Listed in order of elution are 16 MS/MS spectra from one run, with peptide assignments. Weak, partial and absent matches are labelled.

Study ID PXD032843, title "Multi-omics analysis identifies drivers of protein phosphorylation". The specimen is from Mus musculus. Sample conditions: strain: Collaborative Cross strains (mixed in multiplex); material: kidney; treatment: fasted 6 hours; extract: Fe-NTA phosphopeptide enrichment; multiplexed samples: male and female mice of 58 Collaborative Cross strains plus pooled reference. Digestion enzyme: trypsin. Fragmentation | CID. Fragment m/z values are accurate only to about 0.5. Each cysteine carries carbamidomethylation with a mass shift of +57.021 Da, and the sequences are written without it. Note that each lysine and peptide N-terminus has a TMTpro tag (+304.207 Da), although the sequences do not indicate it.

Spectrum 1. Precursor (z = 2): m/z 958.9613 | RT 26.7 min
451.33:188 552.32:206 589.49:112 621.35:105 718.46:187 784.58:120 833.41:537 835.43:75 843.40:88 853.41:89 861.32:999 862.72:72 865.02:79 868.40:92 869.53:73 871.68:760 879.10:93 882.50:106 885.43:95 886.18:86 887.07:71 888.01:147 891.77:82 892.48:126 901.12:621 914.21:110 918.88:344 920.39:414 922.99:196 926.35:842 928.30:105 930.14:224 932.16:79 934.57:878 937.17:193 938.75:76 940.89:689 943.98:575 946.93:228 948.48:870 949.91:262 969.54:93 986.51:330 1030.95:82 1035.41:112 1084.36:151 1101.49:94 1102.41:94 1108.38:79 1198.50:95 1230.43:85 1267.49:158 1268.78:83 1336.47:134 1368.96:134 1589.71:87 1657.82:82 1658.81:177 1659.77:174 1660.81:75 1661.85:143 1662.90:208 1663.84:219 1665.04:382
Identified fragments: 451.33: y1; 552.32: y2; 589.49: b3; 621.35: y3-H3PO4; 718.46: b4; 784.58: y4-H3PO4; 833.41: b5; 882.50: y4; 948.48: b6; 949.91: parent-H2O^2; 969.54: y5; 986.51: y6-H3PO4; 1035.41: b7; 1084.36: y6; 1101.49: y7-H3PO4; 1198.50: b8
Peptide: GNLEDDSYS[+79.9663]TK, 95%
Calculated mass: 1915.9061 Da
Precursor mass error: +1.0 ppm
Bonds covered: 8 of 10
Source protein: STEAP1 protein (Steap1, Q9CWR7)

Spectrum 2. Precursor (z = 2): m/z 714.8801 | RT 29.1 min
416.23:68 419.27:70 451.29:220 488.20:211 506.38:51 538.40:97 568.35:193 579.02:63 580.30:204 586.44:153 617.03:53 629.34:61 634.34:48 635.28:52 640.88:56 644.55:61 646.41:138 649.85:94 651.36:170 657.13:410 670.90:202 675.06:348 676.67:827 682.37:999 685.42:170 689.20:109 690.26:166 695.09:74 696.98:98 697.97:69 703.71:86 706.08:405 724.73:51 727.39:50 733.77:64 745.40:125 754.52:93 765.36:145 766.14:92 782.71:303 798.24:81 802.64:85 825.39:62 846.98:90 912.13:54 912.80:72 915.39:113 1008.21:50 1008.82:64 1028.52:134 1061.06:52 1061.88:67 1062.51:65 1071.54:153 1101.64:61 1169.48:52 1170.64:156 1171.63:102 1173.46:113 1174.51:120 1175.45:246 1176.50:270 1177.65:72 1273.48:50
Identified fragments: 416.23: y3; 419.27: b1; 488.20: b2-H2O; 506.38: b2; 586.44: y5; 646.41: b4-H3PO4; 685.42: y6; 706.08: parent-H2O^2; 727.39: b4-NH3; 745.40: b5-H3PO4; 754.52: y7-H3PO4; 915.39: b7-H3PO4; 1028.52: b8-H3PO4
Peptide: NSAS[+79.9663]VGIIQR, 90% or NS[+79.9663]ASVGIIQR, 10%
The fragments leave the site open.
Calculated mass: 1427.7458 Da
Precursor mass error: -0.1 ppm
Bonds covered: 5 of 9
Source protein: Glycerol-3-phosphate acyltransferase 3 (Gpat3, Q8C0N2)

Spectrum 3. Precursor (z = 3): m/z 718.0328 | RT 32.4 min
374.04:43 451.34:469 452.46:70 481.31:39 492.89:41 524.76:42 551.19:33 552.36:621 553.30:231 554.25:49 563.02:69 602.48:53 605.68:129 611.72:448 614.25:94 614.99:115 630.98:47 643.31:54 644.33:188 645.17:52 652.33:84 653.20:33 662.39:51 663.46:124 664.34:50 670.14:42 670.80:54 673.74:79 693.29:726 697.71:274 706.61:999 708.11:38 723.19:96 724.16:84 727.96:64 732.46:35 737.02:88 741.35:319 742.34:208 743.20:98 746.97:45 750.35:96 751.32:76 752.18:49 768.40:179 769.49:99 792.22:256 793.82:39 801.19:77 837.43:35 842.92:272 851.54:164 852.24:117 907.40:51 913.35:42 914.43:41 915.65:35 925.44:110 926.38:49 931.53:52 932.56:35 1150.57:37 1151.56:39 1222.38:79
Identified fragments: 451.34: y1; 452.46: y1 isotope; 552.36: y2; 553.30: y2 isotope; 611.72: b9^2; 614.25: y8^2; 643.31: b4-H3PO4; 644.33: b10-H3PO4^2; 652.33: b3-H2O; 653.20: b3-H2O isotope; 663.46: y3-H2O; 693.29: b10^2; 706.61: y10^2; 741.35: b4; 750.35: y4-H2O; 768.40: y4; 769.49: y4 isotope; 851.54: b13^2; 907.40: b6-H2O; 925.44: b6; 926.38: b6 isotope; 931.53: y5; 932.56: y5 isotope; 1150.57: b8
Peptide: S[+79.9663]PTAPSPQAYSETK, 98%
Calculated mass: 2151.0746 Da
Precursor mass error: +0.9 ppm
Bonds covered: 7 of 13
Source protein: Cingulin-like protein 1 (Cgnl1, Q6AW69)

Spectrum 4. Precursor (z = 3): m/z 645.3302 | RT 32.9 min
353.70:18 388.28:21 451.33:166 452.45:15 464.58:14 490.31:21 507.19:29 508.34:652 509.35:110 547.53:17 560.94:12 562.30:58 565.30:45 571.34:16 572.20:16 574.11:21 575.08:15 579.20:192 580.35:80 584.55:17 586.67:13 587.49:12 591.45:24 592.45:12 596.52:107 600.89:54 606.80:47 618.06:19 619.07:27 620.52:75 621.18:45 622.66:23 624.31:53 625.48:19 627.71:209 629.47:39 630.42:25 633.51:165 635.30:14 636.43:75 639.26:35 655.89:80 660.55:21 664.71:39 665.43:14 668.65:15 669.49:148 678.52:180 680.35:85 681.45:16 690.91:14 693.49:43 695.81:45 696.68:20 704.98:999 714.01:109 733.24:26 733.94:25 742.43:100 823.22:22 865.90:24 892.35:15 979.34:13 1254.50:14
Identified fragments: 451.33: y1; 452.45: y1 isotope; 490.31: y2-H2O; 508.34: y2; 579.20: y3; 580.35: y3 isotope; 596.52: y9^2; 627.71: b9^2; 629.47: b10-H3PO4^2; 664.71: b11-H3PO4^2; 669.49: b10-H2O^2; 678.52: b10^2; 680.35: y4; 681.45: y4 isotope; 693.49: b12-H3PO4^2; 704.98: b11-H2O^2; 714.01: b11^2; 742.43: b12^2; 1254.50: b9
Peptide: YSTSSSS[+79.9663]GLTAGK, 25% or YSTSS[+79.9663]SSGLTAGK, 20% or YS[+79.9663]TSSSSGLTAGK, 15% or YSTSSS[+79.9663]SGLTAGK, 15%
The fragments leave the site open.

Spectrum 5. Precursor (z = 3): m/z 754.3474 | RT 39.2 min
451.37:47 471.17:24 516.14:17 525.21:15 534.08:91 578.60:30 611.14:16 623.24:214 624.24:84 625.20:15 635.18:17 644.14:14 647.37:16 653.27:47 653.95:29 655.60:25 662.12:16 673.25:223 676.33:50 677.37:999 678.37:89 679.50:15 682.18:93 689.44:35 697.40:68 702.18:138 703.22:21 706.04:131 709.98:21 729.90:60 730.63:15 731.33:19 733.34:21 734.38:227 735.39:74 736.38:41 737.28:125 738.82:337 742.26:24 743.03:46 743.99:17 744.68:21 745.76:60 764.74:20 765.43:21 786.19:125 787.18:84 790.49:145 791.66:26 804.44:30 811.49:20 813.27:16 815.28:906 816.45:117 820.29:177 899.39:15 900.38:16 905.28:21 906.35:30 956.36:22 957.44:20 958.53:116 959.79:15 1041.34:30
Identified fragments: 623.24: y5; 624.24: y5 isotope; 653.27: b10^2; 682.18: b11^2; 734.38: b5; 735.39: b5 isotope; 738.82: b12^2; 786.19: y6; 820.29: b13^2; 956.36: y8
Peptide: GESGVPEEDTGLYPSS[+79.9663]PR, 70% or GESGVPEEDTGLYPS[+79.9663]SPR, 15%
The fragments leave the site open.
Source protein: LysM and putative peptidoglycan-binding domain-containing protein 1 (Lysmd1, Q9D0E3)

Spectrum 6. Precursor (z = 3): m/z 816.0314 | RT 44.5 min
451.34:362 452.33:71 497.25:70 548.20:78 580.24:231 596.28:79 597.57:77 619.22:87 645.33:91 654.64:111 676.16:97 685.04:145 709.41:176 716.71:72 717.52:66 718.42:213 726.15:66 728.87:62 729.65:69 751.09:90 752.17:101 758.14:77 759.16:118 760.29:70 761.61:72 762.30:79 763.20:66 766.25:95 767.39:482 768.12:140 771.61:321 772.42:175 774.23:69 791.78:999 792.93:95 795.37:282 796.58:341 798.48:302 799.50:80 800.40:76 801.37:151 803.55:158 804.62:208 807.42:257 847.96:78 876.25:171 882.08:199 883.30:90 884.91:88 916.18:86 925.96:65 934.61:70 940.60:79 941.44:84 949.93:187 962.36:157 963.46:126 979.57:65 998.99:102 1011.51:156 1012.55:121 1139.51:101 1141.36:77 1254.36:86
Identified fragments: 451.34: y1; 452.33: y1 isotope; 548.20: y7-H3PO4^2; 580.24: y2; 645.33: y8-H2O^2; 654.64: y8^2; 685.04: b9^2; 709.41: y3; 718.42: y9^2; 767.39: a4; 795.37: b4; 807.42: y4-NH3; 884.91: b13-H3PO4^2; 940.60: y13^2; 1011.51: b6; 1012.55: b6 isotope; 1139.51: b7
Peptide: DFDISEQNDS[+79.9663]SDEEK, 65% or DFDISEQNDSS[+79.9663]DEEK, 35%
The fragments leave the site open.
Source protein: DnaJ homolog subfamily C member 1 (Dnajc1, Q61712)

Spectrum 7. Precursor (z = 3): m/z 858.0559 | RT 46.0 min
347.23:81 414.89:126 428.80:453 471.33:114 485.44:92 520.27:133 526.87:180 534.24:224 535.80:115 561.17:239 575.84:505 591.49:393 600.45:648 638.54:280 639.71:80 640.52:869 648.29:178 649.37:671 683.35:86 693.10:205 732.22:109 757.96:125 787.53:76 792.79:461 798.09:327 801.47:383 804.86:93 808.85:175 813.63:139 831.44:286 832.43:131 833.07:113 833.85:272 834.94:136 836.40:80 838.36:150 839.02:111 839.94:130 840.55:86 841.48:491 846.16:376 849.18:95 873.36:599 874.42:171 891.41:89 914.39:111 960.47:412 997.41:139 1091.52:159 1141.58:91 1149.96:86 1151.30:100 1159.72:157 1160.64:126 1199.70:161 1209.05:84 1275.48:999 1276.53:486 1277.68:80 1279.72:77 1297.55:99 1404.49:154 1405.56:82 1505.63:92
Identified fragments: 347.23: b3-H3PO4^2; 428.80: b4-H3PO4^2; 485.44: b5-H3PO4^2; 534.24: b5^2; 535.80: b6-H3PO4^2; 561.17: y4; 600.45: b7-H3PO4^2; 638.54: y11^2; 648.29: y5; 757.96: b10-H3PO4^2; 798.09: b10-H2O^2; 801.47: b11-H3PO4^2; 841.48: b11-H2O^2; 873.36: y7; 874.42: y7 isotope; 891.41: y15^2; 914.39: b13-H3PO4^2; 960.47: y8; 997.41: b14-H2O^2; 1091.52: y9; 1199.70: b17^2 or b7-H3PO4; 1275.48: y11; 1276.53: y11 isotope; 1279.72: b7-H2O; 1297.55: b7; 1404.49: y12; 1405.56: y12 isotope; 1505.63: y13
Peptide: RYS[+79.9663]YLTEPSMSPQSPCER, 99%
Calculated mass: 2571.1460 Da
Precursor mass error: -0.0 ppm
Bonds covered: 9 of 17
Source protein: Ankyrin-3 (Ank3, G5E8K5)

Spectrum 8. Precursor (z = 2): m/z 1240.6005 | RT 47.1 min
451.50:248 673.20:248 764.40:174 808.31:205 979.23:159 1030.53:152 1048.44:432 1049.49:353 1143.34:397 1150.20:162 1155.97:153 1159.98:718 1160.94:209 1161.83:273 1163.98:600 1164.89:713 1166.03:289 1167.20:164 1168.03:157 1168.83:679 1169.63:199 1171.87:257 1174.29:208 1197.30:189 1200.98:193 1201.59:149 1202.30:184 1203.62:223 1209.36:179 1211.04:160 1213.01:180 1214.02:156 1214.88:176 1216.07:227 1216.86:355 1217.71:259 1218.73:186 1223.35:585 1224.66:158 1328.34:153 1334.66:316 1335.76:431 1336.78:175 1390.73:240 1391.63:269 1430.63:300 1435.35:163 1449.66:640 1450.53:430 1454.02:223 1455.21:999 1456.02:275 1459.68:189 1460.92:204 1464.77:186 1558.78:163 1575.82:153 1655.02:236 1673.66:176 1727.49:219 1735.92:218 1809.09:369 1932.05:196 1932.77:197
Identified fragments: 451.50: y1; 764.40: b4; 808.31: y4; 1048.44: b7-H3PO4; 1049.49: b7-H3PO4 isotope; 1334.66: y9; 1459.68: b11-H3PO4; 1932.05: b15-H3PO4
Peptide: MQAESQS[+79.9663]PTNVDLEDK, 80% or MQAES[+79.9663]QSPTNVDLEDK, 5%
The fragments leave the site open.
Source protein: 182 kDa tankyrase-1-binding protein (Tnks1bp1, P58871)

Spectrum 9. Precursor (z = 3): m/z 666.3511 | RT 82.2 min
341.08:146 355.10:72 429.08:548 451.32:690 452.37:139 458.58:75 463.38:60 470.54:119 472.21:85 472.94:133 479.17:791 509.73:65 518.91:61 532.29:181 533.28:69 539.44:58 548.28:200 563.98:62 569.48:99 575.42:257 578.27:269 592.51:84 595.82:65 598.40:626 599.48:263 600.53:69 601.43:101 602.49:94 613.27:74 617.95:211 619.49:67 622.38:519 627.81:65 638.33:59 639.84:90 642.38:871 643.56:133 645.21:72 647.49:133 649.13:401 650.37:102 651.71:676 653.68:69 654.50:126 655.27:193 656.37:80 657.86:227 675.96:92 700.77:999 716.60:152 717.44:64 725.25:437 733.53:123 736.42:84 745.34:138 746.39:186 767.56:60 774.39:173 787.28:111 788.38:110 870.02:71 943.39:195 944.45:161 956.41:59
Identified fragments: 429.08: b6-H3PO4^2; 451.32: y1; 452.37: y1 isotope; 472.21: b7-H3PO4^2; 532.29: b2; 533.28: b2 isotope; 592.51: y8-H3PO4^2; 598.40: y2; 599.48: y2 isotope; 601.43: a3; 617.95: b9-H2O^2; 651.71: b10-H3PO4^2; 700.77: b10^2; 716.60: b4; 717.44: b4 isotope; 725.25: b11-H3PO4^2; 733.53: y10^2; 745.34: y3; 787.28: b5; 956.41: y5
Peptide: LNPSAS[+79.9663]SPNFFK, 50% or LNPSASS[+79.9663]PNFFK, 45% or LNPS[+79.9663]ASSPNFFK, 5%
The fragments leave the site open.
Source protein: TBC1 domain family member 1 (Tbc1d1, Q60949)

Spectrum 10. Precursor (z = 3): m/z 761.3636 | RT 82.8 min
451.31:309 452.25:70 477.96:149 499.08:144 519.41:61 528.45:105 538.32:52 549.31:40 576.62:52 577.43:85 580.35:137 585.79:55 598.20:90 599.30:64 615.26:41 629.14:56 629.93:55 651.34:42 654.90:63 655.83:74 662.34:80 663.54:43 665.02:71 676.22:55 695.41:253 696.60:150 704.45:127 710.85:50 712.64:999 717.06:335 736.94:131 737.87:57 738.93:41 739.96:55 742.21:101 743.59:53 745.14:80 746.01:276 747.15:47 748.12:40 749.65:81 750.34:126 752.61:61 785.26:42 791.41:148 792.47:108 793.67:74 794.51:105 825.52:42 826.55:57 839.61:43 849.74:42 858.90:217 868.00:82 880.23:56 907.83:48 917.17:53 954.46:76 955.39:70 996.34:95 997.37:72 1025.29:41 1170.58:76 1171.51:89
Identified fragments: 451.31: y1; 452.25: y1 isotope; 477.96: b5^2; 528.45: b6^2; 549.31: b2; 580.35: y2; 585.79: b7^2; 662.34: b3; 663.54: b3 isotope; 695.41: y3; 696.60: y3 isotope; 712.64: b9^2; 791.41: b4; 794.51: b10^2; 954.46: b5; 1170.58: b7
Peptide: MLLEYTDSS[+79.9663]YDEK, 55% or MLLEYTDS[+79.9663]SYDEK, 35% or MLLEYTDSSY[+79.9663]DEK, 10%
The fragments leave the site open.
Source protein: Glutathione S-transferase Mu 1 (Gstm1, P10649)

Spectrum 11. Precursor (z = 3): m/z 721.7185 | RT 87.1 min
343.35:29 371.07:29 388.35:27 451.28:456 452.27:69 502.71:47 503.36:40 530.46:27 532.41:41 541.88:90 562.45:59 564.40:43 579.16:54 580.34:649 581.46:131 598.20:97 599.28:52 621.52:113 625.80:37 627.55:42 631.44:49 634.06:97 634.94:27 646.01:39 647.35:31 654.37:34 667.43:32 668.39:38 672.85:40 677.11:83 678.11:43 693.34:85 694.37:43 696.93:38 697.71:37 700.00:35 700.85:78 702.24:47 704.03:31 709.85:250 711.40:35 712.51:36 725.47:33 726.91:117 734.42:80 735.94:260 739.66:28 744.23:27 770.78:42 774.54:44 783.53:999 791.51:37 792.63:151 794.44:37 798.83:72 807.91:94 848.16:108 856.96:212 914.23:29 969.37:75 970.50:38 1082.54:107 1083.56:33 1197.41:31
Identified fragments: 451.28: y1; 452.27: y1 isotope; 541.88: b7^2; 580.34: y2; 581.46: y2 isotope; 598.20: y8^2; 654.37: y9^2; 693.34: y3; 694.37: y3 isotope; 726.91: b11-H2O^2; 735.94: b11^2; 783.53: b12-H2O^2; 792.63: b12^2; 794.44: y4; 807.91: b13-H3PO4^2; 848.16: b13-H2O^2; 856.96: b13^2; 969.37: b6; 970.50: b6 isotope; 1082.54: b7; 1083.56: b7 isotope
Peptide: SS[+79.9663]PSLLIDGDTLEK, 75% or SSPS[+79.9663]LLIDGDTLEK, 15% or S[+79.9663]SPSLLIDGDTLEK, 10%
The fragments leave the site open.
Source protein: FYVE, RhoGEF and PH domain-containing protein 5 (Fgd5, Q80UZ0)

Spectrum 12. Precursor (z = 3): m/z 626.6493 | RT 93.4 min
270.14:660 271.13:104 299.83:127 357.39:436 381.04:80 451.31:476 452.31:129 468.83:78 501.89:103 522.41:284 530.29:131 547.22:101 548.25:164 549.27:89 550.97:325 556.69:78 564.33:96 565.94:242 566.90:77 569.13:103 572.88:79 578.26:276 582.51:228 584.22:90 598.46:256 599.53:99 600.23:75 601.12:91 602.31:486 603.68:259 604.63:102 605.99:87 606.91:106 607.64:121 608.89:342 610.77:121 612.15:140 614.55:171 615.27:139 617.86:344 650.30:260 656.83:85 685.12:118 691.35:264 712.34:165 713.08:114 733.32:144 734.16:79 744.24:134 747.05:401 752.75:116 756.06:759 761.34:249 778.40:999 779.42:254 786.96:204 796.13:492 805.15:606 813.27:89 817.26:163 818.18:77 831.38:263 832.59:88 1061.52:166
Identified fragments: 270.14: y3; 522.41: b7-H2O^2; 565.94: b8-H3PO4^2; 578.26: b2; 605.99: b8-H2O^2; 615.27: b8^2; 650.30: y7; 691.35: b3; 712.34: b11-H3PO4^2 or b10^2; 756.06: b12-H3PO4^2; 761.34: b11^2; 778.40: b4; 779.42: b4 isotope; 796.13: b12-H2O^2; 805.15: b12^2; 817.26: y8; 818.18: y8 isotope; 1061.52: b7
Peptide: SWLSPSVS[+79.9663]PPVSPGP, 85% or SWLSPS[+79.9663]VSPPVSPGP, 10%
The fragments leave the site open.
Calculated mass: 1876.9297 Da
Precursor mass error: -1.9 ppm
Bonds covered: 7 of 14
Source protein: Cyanocobalamin reductase / alkylcobalamin dealkylase (Mmachc, Q9CZD0)

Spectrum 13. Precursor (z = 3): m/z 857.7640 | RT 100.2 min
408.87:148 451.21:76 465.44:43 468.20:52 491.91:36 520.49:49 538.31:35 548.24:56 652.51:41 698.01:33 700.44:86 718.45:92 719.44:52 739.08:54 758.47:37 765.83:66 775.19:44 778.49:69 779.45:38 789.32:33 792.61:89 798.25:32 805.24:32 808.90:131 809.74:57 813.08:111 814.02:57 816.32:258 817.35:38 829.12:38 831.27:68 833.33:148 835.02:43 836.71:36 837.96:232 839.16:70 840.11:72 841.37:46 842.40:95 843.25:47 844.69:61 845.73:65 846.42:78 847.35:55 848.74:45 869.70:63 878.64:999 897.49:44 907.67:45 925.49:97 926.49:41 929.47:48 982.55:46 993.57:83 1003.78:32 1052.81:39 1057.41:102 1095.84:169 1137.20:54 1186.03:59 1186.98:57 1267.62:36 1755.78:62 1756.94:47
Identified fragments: 408.87: y4^2; 451.21: y1; 465.44: y5^2; 468.20: b1; 520.49: y2-H3PO4; 718.45: y4-H3PO4; 739.08: y10^2; 778.49: b4; 779.45: b4 isotope; 813.08: b12-H2O^2; 816.32: y4; 817.35: y4 isotope; 878.64: b13^2; 925.49: b5; 926.49: b5 isotope; 929.47: y5; 982.55: b6; 1095.84: b7; 1267.62: b9; 1755.78: b13; 1756.94: b13 isotope
Peptide: YPNVFGIGDCTNLPTS[+79.9663]K, 55% or YPNVFGIGDCTNLPT[+79.9663]SK, 45%
The fragments leave the site open.
Source protein: Sulfide:quinone oxidoreductase, mitochondrial (Sqor, Q9R112)

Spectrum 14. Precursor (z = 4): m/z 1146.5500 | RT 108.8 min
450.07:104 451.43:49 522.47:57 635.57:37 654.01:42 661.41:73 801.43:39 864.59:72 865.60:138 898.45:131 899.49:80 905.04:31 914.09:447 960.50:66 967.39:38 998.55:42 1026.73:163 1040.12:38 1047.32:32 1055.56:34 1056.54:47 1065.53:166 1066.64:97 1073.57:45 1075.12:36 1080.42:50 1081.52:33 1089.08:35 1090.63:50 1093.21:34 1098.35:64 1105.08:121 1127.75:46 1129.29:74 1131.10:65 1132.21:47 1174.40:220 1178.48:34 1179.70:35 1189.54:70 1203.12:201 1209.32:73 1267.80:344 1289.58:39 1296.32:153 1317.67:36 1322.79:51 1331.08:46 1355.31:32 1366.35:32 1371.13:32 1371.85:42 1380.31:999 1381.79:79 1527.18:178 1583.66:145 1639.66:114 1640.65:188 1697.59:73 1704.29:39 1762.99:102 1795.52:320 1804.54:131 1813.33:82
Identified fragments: 450.07: y9^2; 654.01: y12^2; 801.43: y8; 864.59: y17-H3PO4^2; 898.45: y9; 899.49: y9 isotope; 967.39: y10-H3PO4; 1040.12: b15^2; 1055.56: b16-H3PO4^2; 1065.53: y10; 1066.64: y10 isotope; 1080.42: y11-H3PO4; 1081.52: y11-H3PO4 isotope; 1090.63: y21^2; 1131.10: y22-H2O^2; 1178.48: y11; 1179.70: y23-H2O^2; 1289.58: y12-NH3; 1317.67: y25-H2O^2; 1527.18: y29-H3PO4^2; 1639.66: b27^2; 1640.65: y30^2
Peptide: EASS[+79.9663]PPTHIQLQEEM[+15.9949]EPVEGPAPPVLIQLS[+79.9663]PPNTDAGAR, 70% or EAS[+79.9663]SPPTHIQLQEEM[+15.9949]EPVEGPAPPVLIQLS[+79.9663]PPNTDAGAR, 15%
The fragments leave the site open.
Source protein: Apoptotic chromatin condensation inducer in the nucleus (Acin1, Q9JIX8)

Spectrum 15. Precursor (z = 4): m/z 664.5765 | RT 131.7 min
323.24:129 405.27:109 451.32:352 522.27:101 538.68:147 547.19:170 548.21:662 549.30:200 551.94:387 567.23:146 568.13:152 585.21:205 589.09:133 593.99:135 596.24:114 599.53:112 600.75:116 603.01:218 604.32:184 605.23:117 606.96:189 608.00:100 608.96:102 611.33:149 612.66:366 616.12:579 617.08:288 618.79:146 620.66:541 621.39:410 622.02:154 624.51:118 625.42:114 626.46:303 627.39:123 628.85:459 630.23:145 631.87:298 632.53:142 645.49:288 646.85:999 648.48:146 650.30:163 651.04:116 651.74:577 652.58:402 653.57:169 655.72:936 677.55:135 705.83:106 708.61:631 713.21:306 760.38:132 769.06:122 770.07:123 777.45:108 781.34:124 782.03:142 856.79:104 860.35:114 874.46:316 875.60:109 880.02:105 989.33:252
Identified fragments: 451.32: y1; 548.21: y2; 549.30: y2 isotope; 603.01: b9-H3PO4^2; 616.12: a3; 651.74: b9^2; 677.55: y9^2; 708.61: b10^2; 713.21: y10^2; 777.45: y11^2; 782.03: b11^2; 874.46: b13^2 or b5; 989.33: b6
Peptide: GDS[+79.9663]ETDLEALFNAVM[+15.9949]NPK, 80% or GDSET[+79.9663]DLEALFNAVM[+15.9949]NPK, 15%
The fragments leave the site open.
Source protein: Transcriptional coactivator YAP1 (Yap1, P46938)

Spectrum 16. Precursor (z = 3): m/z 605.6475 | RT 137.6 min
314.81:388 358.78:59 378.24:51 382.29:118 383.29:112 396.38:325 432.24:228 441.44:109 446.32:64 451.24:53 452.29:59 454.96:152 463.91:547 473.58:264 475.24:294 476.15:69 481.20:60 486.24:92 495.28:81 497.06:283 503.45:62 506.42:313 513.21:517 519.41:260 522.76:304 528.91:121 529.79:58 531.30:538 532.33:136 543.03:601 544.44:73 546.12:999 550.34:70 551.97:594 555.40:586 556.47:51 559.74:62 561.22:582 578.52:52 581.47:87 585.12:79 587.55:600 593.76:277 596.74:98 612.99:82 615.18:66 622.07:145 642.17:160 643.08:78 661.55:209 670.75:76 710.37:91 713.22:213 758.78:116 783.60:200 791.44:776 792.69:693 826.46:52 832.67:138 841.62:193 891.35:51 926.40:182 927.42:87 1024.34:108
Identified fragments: 378.24: y3; 475.24: y4; 476.15: y4 isotope; 486.24: b6-H2O^2; 495.28: b6^2; 503.45: a2; 531.30: b2; 532.33: b2 isotope; 543.03: b7-H2O^2; 551.97: b7^2; 578.52: b8-H2O^2; 587.55: b8^2; 615.18: y6-H3PO4; 622.07: b9-H3PO4^2; 642.17: y5; 643.08: y5 isotope; 710.37: b10-H2O^2; 713.22: y6; 791.44: b4; 792.69: b12-H3PO4^2; 826.46: y7; 832.67: b12-H2O^2; 841.62: b12^2; 926.40: y9-H3PO4; 1024.34: y9
Peptide: LLPYPTLAS[+79.9663]PPFD, 99%
Calculated mass: 1813.9228 Da
Precursor mass error: -1.2 ppm
Bonds covered: 8 of 12
Source protein: TCF3 fusion partner homolog (Tfpt, Q3U1J1)